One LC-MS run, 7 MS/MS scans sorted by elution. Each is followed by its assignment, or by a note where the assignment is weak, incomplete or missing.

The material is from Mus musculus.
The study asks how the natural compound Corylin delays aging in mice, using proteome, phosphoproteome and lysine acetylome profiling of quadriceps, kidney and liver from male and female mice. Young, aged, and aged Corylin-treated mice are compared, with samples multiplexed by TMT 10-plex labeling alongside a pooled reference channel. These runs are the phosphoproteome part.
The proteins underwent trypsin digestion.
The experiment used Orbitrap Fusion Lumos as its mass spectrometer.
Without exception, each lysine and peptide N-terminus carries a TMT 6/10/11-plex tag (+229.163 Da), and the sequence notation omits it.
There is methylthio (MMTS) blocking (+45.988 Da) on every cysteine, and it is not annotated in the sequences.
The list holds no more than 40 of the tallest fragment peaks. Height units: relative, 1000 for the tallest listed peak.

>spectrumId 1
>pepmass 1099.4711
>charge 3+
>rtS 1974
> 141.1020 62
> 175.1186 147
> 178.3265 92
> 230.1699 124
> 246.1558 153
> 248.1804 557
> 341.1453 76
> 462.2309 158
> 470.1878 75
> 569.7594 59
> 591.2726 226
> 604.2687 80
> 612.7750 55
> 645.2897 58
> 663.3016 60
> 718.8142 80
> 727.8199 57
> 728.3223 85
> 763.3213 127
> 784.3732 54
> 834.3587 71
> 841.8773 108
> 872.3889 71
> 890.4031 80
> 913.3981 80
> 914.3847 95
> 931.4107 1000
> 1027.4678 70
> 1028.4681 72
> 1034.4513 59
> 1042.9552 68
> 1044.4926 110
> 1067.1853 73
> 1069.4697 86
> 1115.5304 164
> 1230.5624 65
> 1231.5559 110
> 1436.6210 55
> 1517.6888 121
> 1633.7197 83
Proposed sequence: EGNTGSDHQS[Phospho]TELDGTQDAIPAGDESEAR, good, 90%; else EGNTGSDHQST[Phospho]ELDGTQDAIPAGDESEAR, speculative, 5%
Too few site-determining ions to place the modification firmly.
Precursor error: -1.2 ppm
Intensity explained: 66%
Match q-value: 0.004
Source protein: Isoform 2 of Sarcalumenin (Srl, Q7TQ48-1)
Neutral mass: 3295.391 Da
Annotated peaks (top candidate): y1 175.1186; tag ion 230.1699; y2 246.1558; int PAGD 341.1453; y4 462.2309; int PAGDE 470.1878; y5 591.2726; b10-98^2+ 612.7750; b11-98^2+ 663.3016; b12-98^2+ 727.8199; b12-98^2+ 13C 728.3223; y7 763.3213; y8 834.3587; b14-98^2+ 841.8773; b7-18 872.3889; b7 890.4031; y9-18 913.3981; y9-17 914.3847; y9 931.4107; b8 1027.4678; b8 13C 1028.4681; y10 1044.4926; y11 1115.5304; y12 1230.5624

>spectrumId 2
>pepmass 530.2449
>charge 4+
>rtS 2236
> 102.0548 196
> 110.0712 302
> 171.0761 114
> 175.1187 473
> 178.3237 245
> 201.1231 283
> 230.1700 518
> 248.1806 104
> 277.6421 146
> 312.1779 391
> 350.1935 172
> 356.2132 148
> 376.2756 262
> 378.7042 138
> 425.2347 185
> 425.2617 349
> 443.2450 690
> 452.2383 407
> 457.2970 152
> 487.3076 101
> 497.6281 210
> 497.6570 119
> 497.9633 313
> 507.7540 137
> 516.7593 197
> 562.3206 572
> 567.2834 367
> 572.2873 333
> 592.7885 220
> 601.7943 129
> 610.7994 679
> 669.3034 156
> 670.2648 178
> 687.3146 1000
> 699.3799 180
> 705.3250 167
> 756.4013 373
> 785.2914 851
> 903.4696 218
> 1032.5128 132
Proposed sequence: GS[Phospho]SEDLSTEFGHHIHR, fair, 80%; else GSS[Phospho]EDLSTEFGHHIHR, speculative, 15%
Too few site-determining ions to place the modification firmly.
Source protein: Histidine-rich calcium-binding protein (Hrc, Q9WVE4)
Neutral mass: 2116.950 Da
Annotated peaks (top candidate): immonium E 102.0548; immonium H 110.0712; y1 175.1187; int LS 201.1231; tag ion 230.1700; y2 312.1779; y5^2+ 350.1935; b2-98 356.2132; y6^2+ 378.7042; y3 425.2617; b3-98 443.2450; y7^2+ 452.2383; y8-18^2+ 507.7540; y8^2+ 516.7593; y4 562.3206; y9^2+ 567.2834; b4-98 572.2873; y10-18^2+ 601.7943; y10^2+ 610.7994; b4 670.2648; b5-98 687.3146; y5 699.3799; y6 756.4013; b5 785.2914; y7 903.4696; y8 1032.5128

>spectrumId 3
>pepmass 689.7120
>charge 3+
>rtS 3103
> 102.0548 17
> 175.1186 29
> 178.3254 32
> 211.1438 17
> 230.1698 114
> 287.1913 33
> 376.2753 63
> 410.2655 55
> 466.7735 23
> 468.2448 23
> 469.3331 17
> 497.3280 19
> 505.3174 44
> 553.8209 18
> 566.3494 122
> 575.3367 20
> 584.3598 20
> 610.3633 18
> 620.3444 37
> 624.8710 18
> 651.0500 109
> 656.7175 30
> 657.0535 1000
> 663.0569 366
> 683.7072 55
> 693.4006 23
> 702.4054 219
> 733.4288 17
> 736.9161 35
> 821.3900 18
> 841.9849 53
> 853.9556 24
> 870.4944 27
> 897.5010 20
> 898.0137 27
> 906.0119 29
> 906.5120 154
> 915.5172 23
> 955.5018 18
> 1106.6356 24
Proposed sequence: GPLS[Phospho]PSLSAESSLKR, fair, 65%; else GPLSPS[Phospho]LSAESSLKR, speculative, 35%
Too few site-determining ions to place the modification firmly.
Source protein: Protein phosphatase 1 regulatory subunit 3A (Ppp1r3a, Q99MR9)
Neutral mass: 2066.114 Da
Annotated peaks (top candidate): immonium E 102.0548; y1 175.1186; int PL 211.1438; tag ion 230.1698; b1 287.1913; y5^2+ 410.2655; a3 469.3331; b3 497.3280; y8^2+ 553.8209; b4-98 566.3494; y9^2+ 610.3633; p-98^3+ 657.0535; p-18^3+ 683.7072; y11-18^2+ 693.4006; y11^2+ 702.4054; y12-98^2+ 736.9161; y14-98^2+ 841.9849; b14-98^2+ 898.0137; y8 1106.6356

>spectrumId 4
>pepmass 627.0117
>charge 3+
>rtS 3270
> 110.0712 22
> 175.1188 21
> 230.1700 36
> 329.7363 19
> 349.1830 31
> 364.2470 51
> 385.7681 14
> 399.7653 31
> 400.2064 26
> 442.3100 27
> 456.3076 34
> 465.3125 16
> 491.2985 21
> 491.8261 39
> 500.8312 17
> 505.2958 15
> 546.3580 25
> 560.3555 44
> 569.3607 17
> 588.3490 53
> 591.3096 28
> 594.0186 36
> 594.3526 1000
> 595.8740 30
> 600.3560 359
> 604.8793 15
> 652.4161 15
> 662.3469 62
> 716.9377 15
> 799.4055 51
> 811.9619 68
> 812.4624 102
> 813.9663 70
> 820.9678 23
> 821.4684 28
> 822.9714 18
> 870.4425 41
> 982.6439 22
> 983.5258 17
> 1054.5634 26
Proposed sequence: AKS[Phospho]ALAHALQSSR at M+1, tentative, 45%
Neutral mass: 1878.013 Da (M+1 peak)
Annotated peaks: immonium H 110.0712; y1 175.1188; tag ion 230.1700; b2^2+ 329.7363; y3 349.1830; b3-98^2+ 364.2470; b4-98^2+ 399.7653; b5-98^2+ 456.3076; b6-98^2+ 491.8261; b5^2+ 505.2958; b7-98^2+ 560.3555; p-98^3+ 594.0186; p-98^3+ 13C 594.3526; b8-98^2+ 595.8740; b9-98^2+ 652.4161; b6-98 982.6439

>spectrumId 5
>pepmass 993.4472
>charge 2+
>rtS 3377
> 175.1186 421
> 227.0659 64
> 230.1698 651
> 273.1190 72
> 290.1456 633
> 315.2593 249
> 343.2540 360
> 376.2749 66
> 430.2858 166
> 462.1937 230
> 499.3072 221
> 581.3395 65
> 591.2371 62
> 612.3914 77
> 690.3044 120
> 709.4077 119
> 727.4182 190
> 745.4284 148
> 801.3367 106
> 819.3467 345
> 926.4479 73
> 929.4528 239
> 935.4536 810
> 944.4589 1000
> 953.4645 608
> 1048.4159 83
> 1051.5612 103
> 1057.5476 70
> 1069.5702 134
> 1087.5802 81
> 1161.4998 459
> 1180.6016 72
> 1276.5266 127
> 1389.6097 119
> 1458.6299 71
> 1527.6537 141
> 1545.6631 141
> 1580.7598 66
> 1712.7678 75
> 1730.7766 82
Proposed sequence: LSS[Phospho]IDLNDQ[Deamidated]VEGDDR, good, 90%
Precursor error: -1.6 ppm
Intensity explained: 68%
Source protein: Obscurin (Obscn, A2AAJ9)
Neutral mass: 1984.880 Da
Annotated peaks: y1 175.1186; tag ion 230.1698; y2-17 273.1190; y2 290.1456; a1 315.2593; b1 343.2540; b2 430.2858; y4 462.1937; b3-98 499.3072; y5 591.2371; b4-98 612.3914; y6 690.3044; b5-98 727.4182; y7-18 801.3367; y7 819.3467; p-98^2+ 944.4589; y9 1048.4159; b8-98 1069.5702; y10 1161.4998; y11 1276.5266; y12 1389.6097; y13-98 1458.6299; y14-98 1545.6631

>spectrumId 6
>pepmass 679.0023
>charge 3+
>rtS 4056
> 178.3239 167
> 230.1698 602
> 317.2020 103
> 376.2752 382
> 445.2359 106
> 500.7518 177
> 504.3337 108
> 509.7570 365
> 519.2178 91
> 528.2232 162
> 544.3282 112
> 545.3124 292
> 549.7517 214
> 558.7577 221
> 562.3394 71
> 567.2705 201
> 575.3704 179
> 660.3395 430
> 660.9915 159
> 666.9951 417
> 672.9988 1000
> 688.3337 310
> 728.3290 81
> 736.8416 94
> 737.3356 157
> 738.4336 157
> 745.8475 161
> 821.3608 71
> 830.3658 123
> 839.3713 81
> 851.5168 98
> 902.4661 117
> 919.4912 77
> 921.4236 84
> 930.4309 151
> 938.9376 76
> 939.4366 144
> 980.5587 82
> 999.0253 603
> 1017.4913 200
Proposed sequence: SIDDLEDELYAQK plus a calcium ion in place of two protons (+37.947 Da), site not determined, good, 90%
Source protein: Tropomyosin alpha-1 chain (Tpm1, P58771)
Neutral mass: 2033.985 Da
Annotated peaks: tag ion 230.1698; b1 317.2020; y1 376.2752; y2 504.3337; b3 545.3124; y7-17^2+ 558.7577; y7^2+ 567.2705; y3 575.3704; b4 660.3395; p-18^3+ 672.9988; y9^2+ 688.3337; y10-18^2+ 736.8416; y10-17^2+ 737.3356; y4 738.4336; y10^2+ 745.8475; y5 851.5168; b6 902.4661; y6 980.5587

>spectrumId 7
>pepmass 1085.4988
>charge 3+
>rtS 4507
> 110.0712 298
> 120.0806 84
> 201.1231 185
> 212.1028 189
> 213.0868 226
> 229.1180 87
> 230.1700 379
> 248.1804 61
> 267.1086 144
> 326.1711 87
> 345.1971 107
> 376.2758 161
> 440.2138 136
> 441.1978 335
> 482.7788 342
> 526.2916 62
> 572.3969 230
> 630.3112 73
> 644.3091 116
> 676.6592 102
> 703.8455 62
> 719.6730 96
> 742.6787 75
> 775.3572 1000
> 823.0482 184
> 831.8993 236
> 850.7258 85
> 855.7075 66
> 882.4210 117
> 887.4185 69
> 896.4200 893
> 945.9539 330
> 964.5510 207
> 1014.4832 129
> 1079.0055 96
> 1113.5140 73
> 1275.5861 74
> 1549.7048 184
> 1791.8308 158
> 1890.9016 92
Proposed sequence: DKFDSCSFDLEVHESTGTT[Phospho]PNIDI, tentative, 50%; else DKFDSCSFDLEVHES[Phospho]TGTTPNIDI, speculative, 25%; else DKFDSCSFDLEVHESTGT[Phospho]TPNIDI, speculative, 10%; else DKFDSCSFDLEVHEST[Phospho]GTTPNIDI, speculative, 5%
Too few site-determining ions to place the modification firmly.
Source protein: Myosin-binding protein C, slow-type (Mybpc1, A0A571BEN1)
Neutral mass: 3253.475 Da
Annotated peaks (top candidate): immonium H 110.0712; immonium F 120.0806; int PN 212.1028; y2-18 229.1180; tag ion 230.1700; int HE 267.1086; b1 345.1971; int PNID 440.2138; b4^2+ 482.7788; b5^2+ 526.2916; b7^2+ 644.3091; b9^2+ 775.3572; b10^2+ 831.8993; b11-18^2+ 887.4185; b11^2+ 896.4200; b12^2+ 945.9539; b4 964.5510; b13^2+ 1014.4832; b14^2+ 1079.0055; b15-18^2+ 1113.5140; b9 1549.7048; b11 1791.8308; b12 1890.9016